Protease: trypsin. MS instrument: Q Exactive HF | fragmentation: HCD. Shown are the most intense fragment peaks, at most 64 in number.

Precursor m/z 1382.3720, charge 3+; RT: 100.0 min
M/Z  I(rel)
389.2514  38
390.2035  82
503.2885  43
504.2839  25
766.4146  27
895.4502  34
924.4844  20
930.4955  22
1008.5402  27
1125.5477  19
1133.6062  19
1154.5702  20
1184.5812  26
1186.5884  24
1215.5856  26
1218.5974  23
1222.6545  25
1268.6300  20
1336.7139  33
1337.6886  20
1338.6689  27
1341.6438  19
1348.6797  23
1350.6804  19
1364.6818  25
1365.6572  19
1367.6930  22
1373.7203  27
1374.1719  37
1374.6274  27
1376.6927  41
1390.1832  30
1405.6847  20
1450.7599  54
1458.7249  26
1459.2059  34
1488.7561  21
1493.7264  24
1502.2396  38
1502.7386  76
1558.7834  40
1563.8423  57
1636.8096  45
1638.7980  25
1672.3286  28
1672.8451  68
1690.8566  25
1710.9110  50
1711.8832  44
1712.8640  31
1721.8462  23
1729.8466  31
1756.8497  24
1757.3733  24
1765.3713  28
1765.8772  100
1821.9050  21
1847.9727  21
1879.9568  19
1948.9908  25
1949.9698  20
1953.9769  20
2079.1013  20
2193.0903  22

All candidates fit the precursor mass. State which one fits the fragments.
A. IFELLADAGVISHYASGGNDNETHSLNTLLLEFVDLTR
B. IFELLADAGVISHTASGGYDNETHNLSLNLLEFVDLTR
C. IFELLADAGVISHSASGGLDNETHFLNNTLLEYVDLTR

Chosen: C (IFELLADAGVISHSASGGLDNETHFLNNTLLEYVDLTR).

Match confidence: 99%
Peak identities:
389.2514,y3
390.2035,b3
503.2885,b4
504.2839,y4
766.4146,y6
895.4502,y7
924.4844,y15 2+
930.4955,b9
1008.5402,y8
1222.6545,y10
1336.7139,y11
1376.6927,prec-NH3 3+
1390.1832,y25 2+
1450.7599,y12
1458.7249,y26 2+
1493.7264,y27-NH3 2+
1502.2396,y27 2+
1502.7386,y27 2+ iso1
1558.7834,y28 2+
1563.8423,y13
1636.8096,y30 2+
1672.3286,y31 2+
1710.9110,y14
1729.8466,y32 2+
1756.8497,y33-NH3 2+
1765.3713,y33 2+
1765.8772,y33 2+ iso1
1821.9050,y34 2+
1847.9727,y15
1948.9908,y16
1953.9769,b20